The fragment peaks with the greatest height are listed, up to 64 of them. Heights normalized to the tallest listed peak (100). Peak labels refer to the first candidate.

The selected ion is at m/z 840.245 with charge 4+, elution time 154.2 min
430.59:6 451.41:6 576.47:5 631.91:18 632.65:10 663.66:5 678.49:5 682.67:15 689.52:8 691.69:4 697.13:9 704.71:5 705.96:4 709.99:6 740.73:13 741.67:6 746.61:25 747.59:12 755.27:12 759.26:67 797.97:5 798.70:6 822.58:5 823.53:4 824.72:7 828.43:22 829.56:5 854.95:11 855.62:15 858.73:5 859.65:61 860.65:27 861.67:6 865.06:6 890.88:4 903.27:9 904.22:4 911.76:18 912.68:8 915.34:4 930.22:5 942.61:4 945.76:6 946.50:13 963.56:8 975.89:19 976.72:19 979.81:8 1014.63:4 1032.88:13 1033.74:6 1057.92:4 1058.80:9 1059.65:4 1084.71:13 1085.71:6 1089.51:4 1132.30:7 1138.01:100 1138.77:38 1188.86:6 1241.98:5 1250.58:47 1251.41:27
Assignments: 697.13 y9^2+; 740.73 y10^2+; 854.95 y12^2+; 911.76 y13^2+; 1032.88 y15^2+; 1138.01 y17^2+; 759.26 y17^3+; 1250.58 y19^2+; 576.47 b3; 689.52 b4; 746.61 b5; 859.65 b6; 1084.71 b8; 747.59 b5 isotope; 860.65 b6 isotope; 1085.71 b8 isotope
Proposed sequence: [TMTpro]-SAILGLPQPLLELNDSPVFK[TMTpro]TVLER (99%)
Theoretical neutral mass: 3356.9569 Da; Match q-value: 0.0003; Source protein: Exportin-5 (XPO5, Q9HAV4); Location: 811-835; Organism: Homo sapiens; Order not shown by the fragments: S1-I3, P7-Q8, P9-L10, L11-E12, N14-D15, P17-R25

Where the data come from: The biological material was derived from Homo sapiens. Sample details: strain: HEK293T; material: cultured cells; extract: AHA-labelled newly synthesized proteins, streptavidin enrichment. Protease: trypsin. These are CID spectra acquired on Orbitrap Fusion Lumos. Fragment m/z values are accurate only to about 0.5.